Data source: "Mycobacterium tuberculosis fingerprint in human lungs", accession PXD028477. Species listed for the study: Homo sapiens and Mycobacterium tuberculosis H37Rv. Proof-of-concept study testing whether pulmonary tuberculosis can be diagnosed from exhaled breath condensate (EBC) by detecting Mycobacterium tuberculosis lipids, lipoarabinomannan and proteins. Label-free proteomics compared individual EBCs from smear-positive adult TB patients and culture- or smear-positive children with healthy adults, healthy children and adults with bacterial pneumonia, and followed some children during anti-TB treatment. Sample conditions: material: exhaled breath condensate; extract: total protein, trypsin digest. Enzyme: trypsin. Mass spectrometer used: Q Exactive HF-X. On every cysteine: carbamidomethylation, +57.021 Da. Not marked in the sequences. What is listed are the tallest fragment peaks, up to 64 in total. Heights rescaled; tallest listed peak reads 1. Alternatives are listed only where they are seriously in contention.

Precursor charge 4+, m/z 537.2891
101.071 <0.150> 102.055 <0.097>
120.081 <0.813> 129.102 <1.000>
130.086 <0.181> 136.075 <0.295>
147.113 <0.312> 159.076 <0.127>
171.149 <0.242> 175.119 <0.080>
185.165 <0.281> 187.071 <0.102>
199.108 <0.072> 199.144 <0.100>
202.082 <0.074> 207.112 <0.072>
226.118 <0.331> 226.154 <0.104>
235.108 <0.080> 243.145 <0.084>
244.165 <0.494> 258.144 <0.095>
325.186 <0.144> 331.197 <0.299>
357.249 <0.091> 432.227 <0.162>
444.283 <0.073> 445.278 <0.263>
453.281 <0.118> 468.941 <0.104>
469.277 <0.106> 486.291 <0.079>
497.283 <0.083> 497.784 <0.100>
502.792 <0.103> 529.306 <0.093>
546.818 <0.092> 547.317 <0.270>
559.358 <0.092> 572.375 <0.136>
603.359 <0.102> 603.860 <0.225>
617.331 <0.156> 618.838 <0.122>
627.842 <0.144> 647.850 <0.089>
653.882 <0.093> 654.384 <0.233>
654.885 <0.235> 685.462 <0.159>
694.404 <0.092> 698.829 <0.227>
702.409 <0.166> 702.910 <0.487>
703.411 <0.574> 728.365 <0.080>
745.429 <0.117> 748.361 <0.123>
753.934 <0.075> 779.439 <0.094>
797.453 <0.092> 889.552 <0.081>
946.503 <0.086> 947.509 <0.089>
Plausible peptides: {"VVNKADAVREATFQMELPK": "90%"}
Molecular formula: C94H156N26O29S; Calculated monoisotopic mass: 2145.1252 Da; Matched intensity: 38%; Backbone bonds with an ion: 8 of 18; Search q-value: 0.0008; Protein match: Inter-alpha-trypsin inhibitor heavy chain H4 (ITIH4, Q3T052); Measured neutral mass: 2145.127 Da; Residues the ladder does not order: N3-V8, R9-T12, F13-Q14
Assignments: 129.10: y_1-H2O, 120.08: imm F, 244.17: y_2, 147.11: y_1, 171.15: a_2, 130.09: y_1-NH3, 617.33: y_5, 101.07: imm Q, 627.84: b_12²⁺, 618.84: b_12-H2O²⁺, 226.15: y_2-H2O, 199.14: b_2, 102.06: imm E, 779.44: b_8-H2O, 797.45: b_8, 357.25: y_3, 728.37: y_6-NH3, 486.29: y_4